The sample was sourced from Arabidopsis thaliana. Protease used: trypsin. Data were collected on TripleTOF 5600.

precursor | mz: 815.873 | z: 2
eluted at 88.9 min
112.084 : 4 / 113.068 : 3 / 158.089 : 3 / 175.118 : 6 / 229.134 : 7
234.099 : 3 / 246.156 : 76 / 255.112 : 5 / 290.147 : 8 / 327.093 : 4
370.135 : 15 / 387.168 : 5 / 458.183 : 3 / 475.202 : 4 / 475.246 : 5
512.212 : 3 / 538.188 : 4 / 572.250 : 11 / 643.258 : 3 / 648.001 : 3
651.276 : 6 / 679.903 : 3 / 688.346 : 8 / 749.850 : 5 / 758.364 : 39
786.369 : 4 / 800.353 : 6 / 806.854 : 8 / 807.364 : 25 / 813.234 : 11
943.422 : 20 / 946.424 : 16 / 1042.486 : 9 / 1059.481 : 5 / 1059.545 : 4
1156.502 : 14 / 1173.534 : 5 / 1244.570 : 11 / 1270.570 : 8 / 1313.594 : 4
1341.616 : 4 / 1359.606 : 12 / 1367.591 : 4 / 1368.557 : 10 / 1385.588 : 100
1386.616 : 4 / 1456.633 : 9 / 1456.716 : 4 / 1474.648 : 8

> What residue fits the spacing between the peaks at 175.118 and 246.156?
A difference of 71.038 is observed; it matches alanine (A), residue mass 71.037.

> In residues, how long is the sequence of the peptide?
The peptide has 14 residues.

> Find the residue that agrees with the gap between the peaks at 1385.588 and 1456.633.
The separation is 71.045, consistent with alanine (A) at residue mass 71.037.

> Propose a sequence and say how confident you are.
DRDANIEEVNNDAR, 99%

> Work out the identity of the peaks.
175.118 y1; 246.156 y2; 688.346 y6; 946.424 y8; 1173.534 y10; 1244.570 y11; 1359.606 y12; 758.364 y13++; 387.168 b3; 572.250 b5; 943.422 b8; 1042.486 b9; 1156.502 b10; 1270.570 b11; 1385.588 b12; 1456.633 b13; 229.134 y2-NH3; 800.353 y7-NH3; 1341.616 y12-H2O; 749.850 y13-NH3++; 255.112 b2-NH3; 370.135 b3-NH3; 1367.591 b12-H2O; 1368.557 b12-NH3; 806.854 parent-H2O++; 807.364 parent-NH3++

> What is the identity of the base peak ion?
m/z 1385.588, ion b12, the first 12 residues (DRDANIEEVNND), charge 1+.

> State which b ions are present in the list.
b3, b5, b8, b9, b10, b11, b12 and b13.

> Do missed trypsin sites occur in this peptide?
Count: 1. Location: after R2.